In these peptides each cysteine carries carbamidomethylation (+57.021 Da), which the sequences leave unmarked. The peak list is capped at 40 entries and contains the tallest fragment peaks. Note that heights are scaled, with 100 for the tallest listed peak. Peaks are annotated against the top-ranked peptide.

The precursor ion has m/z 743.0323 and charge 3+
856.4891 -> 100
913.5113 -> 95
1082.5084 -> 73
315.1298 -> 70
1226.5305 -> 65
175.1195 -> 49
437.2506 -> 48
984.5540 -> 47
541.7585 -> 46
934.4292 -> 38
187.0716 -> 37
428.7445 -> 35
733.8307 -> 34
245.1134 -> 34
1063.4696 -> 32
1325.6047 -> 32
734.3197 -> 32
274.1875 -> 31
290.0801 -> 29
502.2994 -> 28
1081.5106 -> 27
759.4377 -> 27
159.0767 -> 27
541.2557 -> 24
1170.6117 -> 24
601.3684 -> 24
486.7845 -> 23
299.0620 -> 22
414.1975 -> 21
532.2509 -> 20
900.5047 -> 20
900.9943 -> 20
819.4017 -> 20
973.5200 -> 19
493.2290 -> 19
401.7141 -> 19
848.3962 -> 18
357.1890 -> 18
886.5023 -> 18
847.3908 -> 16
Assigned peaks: 175.1195 y1, 274.1875 y2, 502.2994 y4, 601.3684 y5, 759.4377 y7, 856.4891 y8, 428.7445 y8++, 913.5113 y9, 984.5540 y10, 1170.6117 y12, 187.0716 b2, 315.1298 b3, 414.1975 b4, 159.0767 a2
Sequence: DAQVGESPATTGEAGPGTVVEVR
Confidence: very strong
PTMs: none
Explained intensity: 44%
Bonds covered: 12 of 22
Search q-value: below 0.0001
Source protein: Transcription elongation factor GreA (greA, Q0RCI8)
Protein's organism: Frankia alni
Residues the ladder does not order: D1-A2, G5-T11, G12-E13, G17-T18, V20-E21

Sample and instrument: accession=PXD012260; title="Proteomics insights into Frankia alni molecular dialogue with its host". The biological material was derived from Frankia alni ACN14a. Conditions of this sample: strain: ACN14a. The enzyme used for digestion was trypsin. Recorded on Q Exactive.